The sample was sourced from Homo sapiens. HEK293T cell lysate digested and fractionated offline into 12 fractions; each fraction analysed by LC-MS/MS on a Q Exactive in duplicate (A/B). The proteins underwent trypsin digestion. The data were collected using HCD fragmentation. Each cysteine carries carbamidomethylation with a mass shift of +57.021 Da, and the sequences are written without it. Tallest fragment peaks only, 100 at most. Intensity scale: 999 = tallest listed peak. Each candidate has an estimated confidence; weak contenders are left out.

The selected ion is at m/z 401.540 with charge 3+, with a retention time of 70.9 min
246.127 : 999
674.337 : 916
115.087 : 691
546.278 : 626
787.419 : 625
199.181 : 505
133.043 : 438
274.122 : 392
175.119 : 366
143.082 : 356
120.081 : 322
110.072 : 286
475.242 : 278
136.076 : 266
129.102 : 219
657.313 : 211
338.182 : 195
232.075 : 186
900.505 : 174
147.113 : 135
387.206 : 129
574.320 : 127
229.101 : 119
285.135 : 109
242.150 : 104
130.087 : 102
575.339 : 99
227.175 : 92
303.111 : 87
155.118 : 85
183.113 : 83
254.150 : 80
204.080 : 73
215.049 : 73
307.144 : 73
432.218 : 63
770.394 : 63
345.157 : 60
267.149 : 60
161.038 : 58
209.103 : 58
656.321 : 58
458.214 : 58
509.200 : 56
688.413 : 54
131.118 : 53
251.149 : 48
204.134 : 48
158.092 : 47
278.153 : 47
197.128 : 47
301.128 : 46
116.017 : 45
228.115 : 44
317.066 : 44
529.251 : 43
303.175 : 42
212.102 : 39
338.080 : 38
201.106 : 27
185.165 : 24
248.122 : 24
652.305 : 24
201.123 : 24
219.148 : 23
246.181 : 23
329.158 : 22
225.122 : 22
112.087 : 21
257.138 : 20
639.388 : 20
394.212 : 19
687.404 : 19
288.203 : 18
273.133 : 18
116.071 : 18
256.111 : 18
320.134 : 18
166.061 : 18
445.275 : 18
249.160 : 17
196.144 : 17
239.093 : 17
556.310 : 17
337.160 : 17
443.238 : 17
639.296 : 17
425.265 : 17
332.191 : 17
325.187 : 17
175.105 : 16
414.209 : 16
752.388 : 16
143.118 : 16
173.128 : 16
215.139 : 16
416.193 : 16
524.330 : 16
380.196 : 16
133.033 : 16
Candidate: AACLIQAHYR, firm, 99%
Formula: C52H83N17O14S
Calculated monoisotopic mass: 1201.6026 Da
Share of listed intensity explained: 73%
Bonds covered: 8 of 9
Protein match: Abnormal spindle-like microcephaly-associated protein (ASPM, Q8IZT6)
Location: 3032-3041
Organism: Homo sapiens
Neutral mass: 1201.598 Da
Marked peaks: 175.119 = y1+ +R, 338.182 = y2+ +Y, 475.242 = y3+ +H, 546.278 = y4+ +A, 674.337 = y5+ +Q, 787.419 = y6+ +I, 394.212 = y6++, 900.505 = y7+ +L, 143.082 = b2+ +AA, 303.111 = b3+ +C, 416.193 = b4+ +L, 158.092 = y1-NH3+, 458.214 = y3-NH3+, 529.251 = y4-NH3+, 657.313 = y5-NH3+, 329.158 = y5-NH3++, 770.394 = y6-NH3+, 115.087 = a2+, 199.181 = internal LI-CO, 204.080 = internal AC-CO, 209.103 = internal AH, 227.175 = internal LI, 232.075 = internal AC, 242.150 = internal IQ, 246.127 = internal CL-CO, 273.133 = internal HY-CO, 274.122 = internal CL, 301.128 = internal HY, 337.160 = internal QAH, 345.157 = internal ACL, 387.206 = internal CLI, 110.072 = imm(H), 112.087 = imm(R-NH3), 133.043 = imm(C(cam)), 136.076 = imm(Y)